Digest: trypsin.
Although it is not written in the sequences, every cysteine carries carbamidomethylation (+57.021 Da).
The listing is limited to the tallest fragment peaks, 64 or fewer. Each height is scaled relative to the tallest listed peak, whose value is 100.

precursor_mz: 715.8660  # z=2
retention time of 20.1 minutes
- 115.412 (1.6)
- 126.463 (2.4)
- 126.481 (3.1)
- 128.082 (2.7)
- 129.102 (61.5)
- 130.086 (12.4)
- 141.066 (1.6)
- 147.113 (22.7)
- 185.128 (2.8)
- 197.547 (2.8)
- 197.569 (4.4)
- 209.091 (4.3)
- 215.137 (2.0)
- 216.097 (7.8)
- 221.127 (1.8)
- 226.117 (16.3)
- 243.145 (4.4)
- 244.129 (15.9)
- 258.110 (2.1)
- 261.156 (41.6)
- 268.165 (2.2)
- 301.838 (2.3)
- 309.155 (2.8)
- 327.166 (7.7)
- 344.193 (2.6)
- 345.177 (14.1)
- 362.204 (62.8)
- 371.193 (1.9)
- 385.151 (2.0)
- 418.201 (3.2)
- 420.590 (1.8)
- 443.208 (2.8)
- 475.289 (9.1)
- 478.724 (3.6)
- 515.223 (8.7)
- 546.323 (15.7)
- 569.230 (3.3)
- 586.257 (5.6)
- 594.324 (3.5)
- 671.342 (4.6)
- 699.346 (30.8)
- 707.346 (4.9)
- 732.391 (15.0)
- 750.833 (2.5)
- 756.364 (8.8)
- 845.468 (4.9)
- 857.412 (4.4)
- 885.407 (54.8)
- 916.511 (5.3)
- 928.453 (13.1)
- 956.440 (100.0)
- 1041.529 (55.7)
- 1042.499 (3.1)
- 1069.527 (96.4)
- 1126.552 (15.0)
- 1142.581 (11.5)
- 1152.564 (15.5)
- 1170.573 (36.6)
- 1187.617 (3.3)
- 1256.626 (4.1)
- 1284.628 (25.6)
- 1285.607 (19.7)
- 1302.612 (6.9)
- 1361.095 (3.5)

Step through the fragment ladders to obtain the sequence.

The precursor sits at m/z 715.8660 with charge 2+, so the neutral mass is 1429.717 Da.

y ions, from the C-terminus, starting at water plus a proton (19.018):
y1 147.113: +128.095 = K
y2 261.156: +114.043 = N
y3 362.204: +101.048 = T
y4 475.289: +113.085 = L/I
y5 546.323: +71.034 = A
y 732.391: +186.068 = perhaps W, or A + D, or E + G (order unknown)
y 845.468: +113.077 = L/I
y 916.511: +71.043 = A
From the last y ion to the intact peptide (MH+): 514.21 = residues not identified by this step

b series, read from the N-terminus, starting from a proton (1.007):
b 515.223: +514.216 = residues not identified by this step
b 586.257: +71.034 = A
b 699.346: +113.089 = L/I
b 756.364: +57.018 = G
b 885.407: +129.043 = E
b 956.440: +71.033 = A
b 1069.527: +113.087 = L/I
b 1170.573: +101.046 = T
b 1284.628: +114.055 = N
Delta mass, final b ion to full peptide (MH+ minus water): 128.09 = K

Reading, N- to C-terminus: (514.216 Da)ALGEALTNK (unresolved stretches are given as masses). L = Leu or Ile.

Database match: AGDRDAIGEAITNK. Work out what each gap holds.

514.216 = AGDRD (calculated 514.214)
Calculated mass 1429.716 Da; observed 1429.717 Da.

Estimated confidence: 0.99
Peak labels: 956.440 [b10], 1069.527 [b11], 362.204 [y3], 129.102 [y1-18], 1041.529 [a11], 885.407 [b9], 261.156 [y2], 1170.573 [b12], 699.346 [b7], 1284.628 [b13], 147.113 [y1], 244.129 [y2-17], 546.323 [y5], 1152.564 [b12-18], 732.391 [y7], 345.177 [y3-17], 928.453 [a10], 130.086 [y1-17], 1142.581 [a12], 475.289 [y4], 756.364 [b8], 515.223 [b5], 216.097 [a3], 586.257 [b6], 916.511 [y9], 707.346 [prec-17^2], 845.468 [y8], 671.342 [y13-18^2], 243.145 [y2-18], 857.412 [a9], 1256.626 [a13], 478.724 [b10^2], 594.324 [y11^2], 569.230 [b6-17], 443.208 [b9^2], 185.128 [AI internal], 344.193 [y3-18], 258.110 [GEA internal], 215.137 [IT internal], 371.193 [AIGE internal]